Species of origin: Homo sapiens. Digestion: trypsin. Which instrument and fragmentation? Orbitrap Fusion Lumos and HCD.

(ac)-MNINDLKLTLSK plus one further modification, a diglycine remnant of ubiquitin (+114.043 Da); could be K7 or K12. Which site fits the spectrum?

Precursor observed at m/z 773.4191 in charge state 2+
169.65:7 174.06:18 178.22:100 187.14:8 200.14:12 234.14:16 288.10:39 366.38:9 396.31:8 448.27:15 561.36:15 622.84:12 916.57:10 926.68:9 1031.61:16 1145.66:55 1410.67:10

The modified site is K7, giving (ac)-MNINDLK(gg)LTLSK. The fragment evidence, y2 at 234.14, y4 at 448.27 and y5 at 561.36, agrees with K7 but not with K12.

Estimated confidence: secure, 99%
Assigned peaks: 234.14 y2, 448.27 y4, 561.36 y5, 916.57 y7, 1031.61 y8, 1145.66 y9, 174.06 b1, 288.10 b2